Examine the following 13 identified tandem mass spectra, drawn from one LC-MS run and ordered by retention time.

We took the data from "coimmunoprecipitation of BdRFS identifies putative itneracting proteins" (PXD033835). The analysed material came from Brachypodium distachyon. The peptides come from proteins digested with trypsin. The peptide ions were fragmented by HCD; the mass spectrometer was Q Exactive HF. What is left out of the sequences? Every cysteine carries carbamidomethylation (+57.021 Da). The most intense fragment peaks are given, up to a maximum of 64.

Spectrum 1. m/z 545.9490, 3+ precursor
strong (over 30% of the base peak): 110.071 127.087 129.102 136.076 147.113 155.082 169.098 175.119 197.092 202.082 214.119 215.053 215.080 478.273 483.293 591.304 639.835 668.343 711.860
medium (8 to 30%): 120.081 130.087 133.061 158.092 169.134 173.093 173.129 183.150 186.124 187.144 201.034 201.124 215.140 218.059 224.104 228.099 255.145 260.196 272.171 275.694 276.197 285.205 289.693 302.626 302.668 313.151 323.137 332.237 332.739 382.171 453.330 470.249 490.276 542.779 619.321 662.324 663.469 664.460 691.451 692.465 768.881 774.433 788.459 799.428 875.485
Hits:
#1 VNSGPPPPRDEFAPR	confident, 99%
PTMs: none
Formula: C72H110N22O22
Bond coverage: 10 of 14
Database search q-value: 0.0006
Taxon: Brachypodium distachyon
Residues whose order the peaks leave open: P7-D10, F12-A13
What each peak is:
mz,ion
120.081,Imm-F
158.092,y(1)-17
175.119,y(1)
186.124,a(2)
197.092,b(2)-17
214.119,b(2)
255.145,y(2)-17
272.171,y(2)
490.276,y(4)
542.779,y(9)^2+
591.304,y(10)^2+
619.321,y(5)
639.835,y(11)^2+
668.343,y(12)^2+
711.860,y(13)^2+
768.881,y(14)^2+

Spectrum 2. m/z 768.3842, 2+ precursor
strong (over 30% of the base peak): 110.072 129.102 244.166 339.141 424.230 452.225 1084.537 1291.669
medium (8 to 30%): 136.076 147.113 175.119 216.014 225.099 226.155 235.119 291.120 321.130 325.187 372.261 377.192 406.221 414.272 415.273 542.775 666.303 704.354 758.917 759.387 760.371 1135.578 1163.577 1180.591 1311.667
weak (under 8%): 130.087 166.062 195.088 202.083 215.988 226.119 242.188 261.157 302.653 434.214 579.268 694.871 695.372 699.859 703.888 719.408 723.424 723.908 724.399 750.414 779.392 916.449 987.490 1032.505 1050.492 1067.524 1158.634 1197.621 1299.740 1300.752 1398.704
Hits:
#1 HSNIPAHISPCFR	confident, 99%
PTMs: only the fixed ones
Formula: C67H102N22O18S
Bond coverage: 10 of 12
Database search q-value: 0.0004
Residues whose order the peaks leave open: P10-F12
What each peak is:
mz,ion
110.072,Imm-H
175.119,y(1)
225.099,b(2)
321.130,b(3)-18
325.187,int(NIP)
339.141,b(3)
424.230,a(4)
434.214,b(4)-18
452.225,b(4)
542.775,y(9)^2+
579.268,y(4)
666.303,y(5)
699.859,y(12)^2+
759.387,prec-18^2+
779.392,y(6)
916.449,y(7)
987.490,y(8)
1067.524,y(9)-17
1084.537,y(9)
1180.591,y(10)-17
1197.621,y(10)
1311.667,y(11)
1398.704,y(12)

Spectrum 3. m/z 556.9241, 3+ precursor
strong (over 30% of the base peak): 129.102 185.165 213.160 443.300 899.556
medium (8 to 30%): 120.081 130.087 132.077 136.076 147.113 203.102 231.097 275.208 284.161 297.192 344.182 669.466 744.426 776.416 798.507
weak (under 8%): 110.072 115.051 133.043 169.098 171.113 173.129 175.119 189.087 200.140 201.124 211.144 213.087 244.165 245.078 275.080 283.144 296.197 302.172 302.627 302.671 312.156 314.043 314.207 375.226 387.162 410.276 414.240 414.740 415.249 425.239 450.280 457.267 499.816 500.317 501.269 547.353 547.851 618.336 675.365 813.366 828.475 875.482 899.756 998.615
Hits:
#1 NCDEFQVTGKDVEK	probable, 90%
PTMs: only the fixed ones
Formula: C69H109N19O27S
Bond coverage: 7 of 13
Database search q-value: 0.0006
Taxon: Brachypodium distachyon
Residues whose order the peaks leave open: N1-C2, D3-Q6, K10-D11, V12-E13
What each peak is:
mz,ion
120.081,Imm-F
129.102,y(1)-18
130.087,y(1)-17
133.043,Imm-C(cam)
147.113,y(1)
275.080,b(2)
375.226,y(3)
618.336,y(5)
675.365,y(6)
776.416,y(7)
875.482,y(8)
Probably co-isolated: IVTEILPAKK, 2+, precursor 556.36. Ions: b(2) 213.160, y(2) 275.208, b(3) 314.207, y(4) 443.300, y(6) 669.466, y(7) 798.507, y(8) 899.556

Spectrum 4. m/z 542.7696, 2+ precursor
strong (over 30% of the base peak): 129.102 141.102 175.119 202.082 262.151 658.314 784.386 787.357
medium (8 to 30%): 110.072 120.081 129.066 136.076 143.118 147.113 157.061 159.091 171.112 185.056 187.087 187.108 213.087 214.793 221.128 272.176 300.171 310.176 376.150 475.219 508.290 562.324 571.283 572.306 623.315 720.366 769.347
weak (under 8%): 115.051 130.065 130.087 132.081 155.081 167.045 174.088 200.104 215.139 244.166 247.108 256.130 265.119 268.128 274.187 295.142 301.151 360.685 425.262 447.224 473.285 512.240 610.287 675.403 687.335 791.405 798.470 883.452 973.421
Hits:
#1 SNVPDYVYK	confident, 99%
PTMs: none
Formula: C50H73N11O16
Bond coverage: 6 of 8
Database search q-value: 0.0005
Taxon: Brachypodium distachyon
Residues whose order the peaks leave open: S1-N2, Y6-V7
What each peak is:
mz,ion
129.102,y(1)-18
130.087,y(1)-17
136.076,Imm-Y
147.113,y(1)
174.088,a(2)
185.056,b(2)-17
202.082,b(2)
301.151,b(3)
310.176,y(2)
376.150,int(PDY)
475.219,int(VPDY)
572.306,y(4)
687.335,y(5)
784.386,y(6)
883.452,y(7)

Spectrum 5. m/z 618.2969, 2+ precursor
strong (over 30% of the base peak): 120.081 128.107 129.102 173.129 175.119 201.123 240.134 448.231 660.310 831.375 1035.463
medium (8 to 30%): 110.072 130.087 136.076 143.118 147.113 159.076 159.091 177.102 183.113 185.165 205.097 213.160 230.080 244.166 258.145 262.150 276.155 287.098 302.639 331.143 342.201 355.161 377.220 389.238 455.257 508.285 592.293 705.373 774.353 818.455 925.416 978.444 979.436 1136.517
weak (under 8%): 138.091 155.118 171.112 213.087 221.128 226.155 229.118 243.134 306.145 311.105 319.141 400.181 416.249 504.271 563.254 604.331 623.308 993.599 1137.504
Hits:
#1 VTGFGNPDWSR	confident, 99%
PTMs: none
Formula: C55H78N16O17
Bond coverage: 10 of 10
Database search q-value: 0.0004
Taxon: Brachypodium distachyon
Residues whose order the peaks leave open: none
What each peak is:
mz,ion
120.081,Imm-F
159.076,int(TG)
159.091,Imm-W
173.129,a(2)
175.119,y(1)
177.102,int(GF-28)
183.113,b(2)-18
201.123,b(2)
205.097,int(GF)
213.087,int(PD)
240.134,b(3)-18
258.145,b(3)
262.150,y(2)
306.145,int(TGF)
319.141,int(FGN)
448.231,y(3)
563.254,y(4)
660.310,y(5)
774.353,y(6)
831.375,y(7)
978.444,y(8)
1035.463,y(9)
1136.517,y(10)

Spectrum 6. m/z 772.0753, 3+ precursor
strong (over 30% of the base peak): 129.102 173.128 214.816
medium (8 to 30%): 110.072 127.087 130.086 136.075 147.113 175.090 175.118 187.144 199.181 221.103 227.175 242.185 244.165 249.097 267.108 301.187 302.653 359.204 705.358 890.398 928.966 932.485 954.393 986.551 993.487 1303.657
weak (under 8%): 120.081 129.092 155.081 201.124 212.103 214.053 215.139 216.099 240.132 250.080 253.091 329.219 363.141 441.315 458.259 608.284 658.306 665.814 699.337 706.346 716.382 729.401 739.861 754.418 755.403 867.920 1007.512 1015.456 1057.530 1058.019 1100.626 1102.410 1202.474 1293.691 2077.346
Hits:
#1 SLKEGDEVYGHISEKVLEGPK	probable, 90%
PTMs: none
Formula: C102H164N26O35
Bond coverage: 9 of 20
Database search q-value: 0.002
Taxon: Brachypodium distachyon
Residues whose order the peaks leave open: S1-L2, G5-Y9, G10-H11, S13-E18
What each peak is:
mz,ion
110.072,Imm-H
129.102,y(1)-18
130.086,y(1)-17
136.075,Imm-Y
147.113,y(1)
173.128,a(2)
201.124,b(2)
244.165,y(2)
301.187,y(3)
329.219,b(3)
458.259,b(4)
608.284,b(11)^2+
699.337,b(13)-18^2+
705.358,y(19)^3+
928.966,y(17)^2+
986.551,y(9)
993.487,y(18)^2+
1007.512,b(18)^2+
1057.530,y(19)^2+
1293.691,y(12)

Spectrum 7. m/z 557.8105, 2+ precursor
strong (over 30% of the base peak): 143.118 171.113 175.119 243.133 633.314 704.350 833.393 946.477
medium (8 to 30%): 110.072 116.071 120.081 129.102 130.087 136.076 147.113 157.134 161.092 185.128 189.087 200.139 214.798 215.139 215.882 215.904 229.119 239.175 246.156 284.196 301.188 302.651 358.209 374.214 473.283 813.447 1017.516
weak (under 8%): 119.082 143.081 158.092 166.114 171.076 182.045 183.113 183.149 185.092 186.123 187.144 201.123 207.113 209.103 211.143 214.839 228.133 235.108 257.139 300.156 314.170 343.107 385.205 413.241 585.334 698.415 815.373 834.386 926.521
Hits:
#1 STIDLNLGPGK	probable, 90%
PTMs: none
Formula: C48H83N13O17
Bond coverage: 7 of 10
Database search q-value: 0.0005
Taxon: Brachypodium distachyon
Residues whose order the peaks leave open: S1-T2, N6-L7, P9-G10
What each peak is:
mz,ion
129.102,y(1)-18
130.087,y(1)-17
147.113,y(1)
161.092,a(2)
171.076,b(2)-18
186.123,y(2)-18
189.087,b(2)
301.188,y(3)
358.209,y(4)
585.334,y(6)
698.415,y(7)
813.447,y(8)
926.521,y(9)

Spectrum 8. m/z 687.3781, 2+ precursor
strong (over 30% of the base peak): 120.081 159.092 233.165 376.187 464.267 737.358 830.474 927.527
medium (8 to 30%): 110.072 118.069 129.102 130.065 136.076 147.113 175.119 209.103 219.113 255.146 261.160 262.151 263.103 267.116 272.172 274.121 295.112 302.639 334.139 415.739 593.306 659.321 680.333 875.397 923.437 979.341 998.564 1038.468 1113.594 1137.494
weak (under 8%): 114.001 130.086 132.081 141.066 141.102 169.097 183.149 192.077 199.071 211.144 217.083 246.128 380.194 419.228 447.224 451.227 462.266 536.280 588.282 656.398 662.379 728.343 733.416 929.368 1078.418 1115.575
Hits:
#1 LFDAPPATVTVSR	confident, 99%
PTMs: none
Formula: C62H100N16O19
Bond coverage: 9 of 12
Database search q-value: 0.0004
Taxon: Brachypodium distachyon
Residues whose order the peaks leave open: L1-F2, T8-V9, T10-V11
What each peak is:
mz,ion
120.081,Imm-F
141.102,int(AP-28)
169.097,int(AP)
175.119,y(1)
233.165,a(2)
261.160,b(2)
262.151,y(2)
263.103,int(FD)
334.139,int(FDA)
376.187,b(3)
415.739,y(8)^2+
419.228,a(4)
447.224,b(4)
462.266,y(4)
464.267,y(9)^2+
662.379,y(6)
733.416,y(7)
830.474,y(8)
927.527,y(9)
998.564,y(10)
1113.594,y(11)
Probably co-isolated: AHPGGPAASEFDWGSGYTPR, 3+, precursor 687.32. Ions: b(2) 209.103, y(2) 272.172, y(4) 536.280, y(5) 593.306, b(8) 659.321, y(6) 680.333, y(7) 737.358, b(10) 875.397, y(8) 923.437, y(9) 1038.468, b(12) 1137.494

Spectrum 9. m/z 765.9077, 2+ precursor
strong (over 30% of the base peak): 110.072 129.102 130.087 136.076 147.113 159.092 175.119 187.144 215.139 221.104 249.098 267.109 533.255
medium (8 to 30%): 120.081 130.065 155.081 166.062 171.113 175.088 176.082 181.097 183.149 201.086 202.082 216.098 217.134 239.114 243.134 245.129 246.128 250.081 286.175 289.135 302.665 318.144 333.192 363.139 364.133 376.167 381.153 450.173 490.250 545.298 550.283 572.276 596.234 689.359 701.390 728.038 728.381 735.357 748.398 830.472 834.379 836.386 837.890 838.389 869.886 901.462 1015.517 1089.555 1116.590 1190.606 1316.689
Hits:
#1 TLAETNANLDEIVK	probable, 90%
PTMs: none
Formula: C65H111N17O25
Bond coverage: 5 of 13
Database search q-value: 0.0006
Taxon: Brachypodium distachyon
Residues whose order the peaks leave open: T1-L2, T5-A7, N8-V13
What each peak is:
mz,ion
129.102,y(1)-18
130.087,y(1)-17
147.113,y(1)
187.144,a(2)
215.139,b(2)
286.175,b(3)
550.283,y(10)-17^2+
830.472,y(7)
1116.590,y(10)
1316.689,y(12)

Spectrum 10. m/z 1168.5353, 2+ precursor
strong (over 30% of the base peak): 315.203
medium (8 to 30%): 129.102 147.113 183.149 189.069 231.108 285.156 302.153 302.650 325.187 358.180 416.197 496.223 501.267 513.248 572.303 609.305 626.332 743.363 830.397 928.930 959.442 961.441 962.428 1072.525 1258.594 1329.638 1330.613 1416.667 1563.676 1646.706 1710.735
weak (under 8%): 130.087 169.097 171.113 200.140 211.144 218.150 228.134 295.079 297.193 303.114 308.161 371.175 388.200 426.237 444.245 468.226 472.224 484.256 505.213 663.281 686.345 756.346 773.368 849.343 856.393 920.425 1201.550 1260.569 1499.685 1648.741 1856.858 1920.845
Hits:
#1 MGINPIM(ox)M(ox)SAGELESGNAGEPAK	confident, 99%
PTMs: oxidation on M7 and oxidation on M8
Formula: C95H158N26O36S3
Bond coverage: 20 of 22
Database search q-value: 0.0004
Residues whose order the peaks leave open: M1-G2, G11-E12
What each peak is:
mz,ion
129.102,y(1)-18
130.087,y(1)-17
147.113,y(1)
169.097,int(PA)
171.113,int(GI)
183.149,int(PI-28)
189.069,b(2)
200.140,y(2)-18
211.144,int(PI)
218.150,y(2)
228.134,int(IN)
285.156,int(GIN)
295.079,int(M(ox)M(ox))
297.193,y(3)-18
302.153,b(3)
315.203,y(3)
325.187,int(INP)
358.180,int(PIM(ox))
388.200,a(4)
416.197,b(4)
426.237,y(4)-18
444.245,y(4)
472.224,int(NPIM(ox))
496.223,b(5)-17
501.267,y(5)
505.213,int(PIM(ox)M(ox))
513.248,b(5)
572.303,y(6)
609.305,b(6)-17
626.332,b(6)
663.281,int(PIM(ox)M(ox)SA)
686.345,y(7)
743.363,y(8)
756.346,b(7)-17
773.368,b(7)
830.397,y(9)
959.442,y(10)
1072.525,y(11)
1258.594,y(13)
1329.638,y(14)
1416.667,y(15)
1563.676,y(16)
1710.735,y(17)
1856.858,y(19)-64
1920.845,y(19)

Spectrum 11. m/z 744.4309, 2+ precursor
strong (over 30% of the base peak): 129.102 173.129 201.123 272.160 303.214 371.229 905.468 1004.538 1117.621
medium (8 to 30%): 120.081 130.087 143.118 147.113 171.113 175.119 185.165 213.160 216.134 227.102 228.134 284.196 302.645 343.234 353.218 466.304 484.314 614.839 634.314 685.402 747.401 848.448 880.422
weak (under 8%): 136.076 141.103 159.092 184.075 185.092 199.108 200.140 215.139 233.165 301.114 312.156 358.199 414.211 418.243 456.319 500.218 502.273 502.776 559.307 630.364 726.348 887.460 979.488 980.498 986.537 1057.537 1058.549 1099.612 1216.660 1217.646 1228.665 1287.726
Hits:
#1 SIAVIVGTITDDKR	confident, 99%
PTMs: none
Formula: C64H114N18O22
Bond coverage: 11 of 13
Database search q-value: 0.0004
Taxon: Brachypodium distachyon
Residues whose order the peaks leave open: S1-I2, T10-D11
What each peak is:
mz,ion
143.118,int(AV-28)
171.113,int(AV)
173.129,a(2)
175.119,y(1)
185.165,int(VI-28)
201.123,b(2)
213.160,int(VI)
215.139,int(TI)
272.160,b(3)
284.196,int(IAV)
303.214,y(2)
343.234,a(4)
353.218,b(4)-18
371.229,b(4)
418.243,y(3)
456.319,a(5)
466.304,b(5)-18
484.314,b(5)
502.776,y(9)^2+
634.314,y(5)
747.401,y(6)
848.448,y(7)
887.460,y(8)-18
905.468,y(8)
1004.538,y(9)
1099.612,y(10)-18
1117.621,y(10)
1287.726,y(12)

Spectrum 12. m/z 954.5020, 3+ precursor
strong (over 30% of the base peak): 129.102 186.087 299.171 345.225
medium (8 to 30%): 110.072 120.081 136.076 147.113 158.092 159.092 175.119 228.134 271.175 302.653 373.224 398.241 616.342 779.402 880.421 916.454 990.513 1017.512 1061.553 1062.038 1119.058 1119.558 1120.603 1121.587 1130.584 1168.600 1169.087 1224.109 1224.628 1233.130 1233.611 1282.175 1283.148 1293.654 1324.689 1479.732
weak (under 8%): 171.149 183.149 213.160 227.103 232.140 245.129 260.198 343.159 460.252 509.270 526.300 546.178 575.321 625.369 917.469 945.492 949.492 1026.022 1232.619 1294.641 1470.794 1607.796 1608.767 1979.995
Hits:
#1 NAIVQVDAAPFKQWYLTHYGVDIGR	confident, 99%
PTMs: none
Formula: C133H197N35O36
Bond coverage: 20 of 24
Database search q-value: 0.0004
Residues whose order the peaks leave open: N1-A2, P10-K12, G20-V21
What each peak is:
mz,ion
110.072,Imm-H
120.081,Imm-F
136.076,Imm-Y
158.092,a(2)
159.092,Imm-W
175.119,y(1)
186.087,b(2)
213.160,int(IV)
228.134,int(VQ)
232.140,y(2)
245.129,int(PF)
271.175,a(3)
299.171,b(3)
343.159,int(QVD)
345.225,y(3)
373.224,int(PFK)
398.241,b(4)
460.252,y(4)
509.270,b(5)-17
526.300,b(5)
616.342,y(6)
625.369,b(6)
779.402,y(7)
916.454,y(8)
990.513,y(16)^2+
1017.512,y(9)
1026.022,y(17)^2+
1061.553,y(18)^2+
1119.058,y(19)^2+
1119.558,y(19)^2+ iso1
1130.584,y(10)
1168.600,y(20)^2+
1224.109,y(21)-17^2+
1232.619,y(21)^2+
1233.130,y(21)^2+ iso1
1282.175,y(22)^2+
1293.654,y(11)
1479.732,y(12)
1607.796,y(13)
1979.995,y(16)

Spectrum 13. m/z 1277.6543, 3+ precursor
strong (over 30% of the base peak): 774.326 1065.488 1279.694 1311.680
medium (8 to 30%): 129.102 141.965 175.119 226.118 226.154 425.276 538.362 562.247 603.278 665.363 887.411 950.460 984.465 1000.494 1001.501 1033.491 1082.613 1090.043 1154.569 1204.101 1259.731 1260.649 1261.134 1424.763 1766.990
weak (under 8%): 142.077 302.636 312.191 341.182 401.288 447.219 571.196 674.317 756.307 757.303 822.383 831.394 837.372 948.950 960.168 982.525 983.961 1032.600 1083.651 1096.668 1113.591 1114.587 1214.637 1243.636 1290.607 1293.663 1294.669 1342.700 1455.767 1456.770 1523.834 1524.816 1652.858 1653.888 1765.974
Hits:
#1 KPDFDAYIDPQKQYADAVIEVLPTLLIPDDNEGK	confident, 99%
PTMs: none
Formula: C174H268N40O57
Bond coverage: 21 of 33
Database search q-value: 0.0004
Taxon: Brachypodium distachyon
Residues whose order the peaks leave open: K1-P2, F4-D5, P10-Q11, K12-A17, P28-D29, N31-K34
What each peak is:
mz,ion
129.102,y(1)-18
226.118,int(PQ)
226.154,b(2)
312.191,int(LPT)
341.182,b(3)
425.276,int(LPTL)
447.219,y(4)
538.362,int(PTLLI)
562.247,y(5)
571.196,int(PDDNE)
603.278,b(5)
674.317,b(6)
756.307,y(7)-18
757.303,y(7)-17
774.326,y(7)
837.372,b(7)
887.411,y(8)
950.460,b(8)
983.961,b(17)^2+
984.465,b(17)^2+ iso1
1000.494,y(9)
1001.501,y(9) iso1
1033.491,b(18)^2+
1065.488,b(9)
1090.043,b(19)^2+
1113.591,y(10)
1114.587,y(10) iso1
1154.569,b(20)^2+
1204.101,b(21)^2+
1214.637,y(11)
1260.649,b(22)^2+
1290.607,b(11)
1293.663,y(12)-18
1294.669,y(12)-17
1311.680,y(12)
1424.763,y(13)
1523.834,y(14)
1652.858,y(15)
1765.974,y(16)
1766.990,y(16) iso1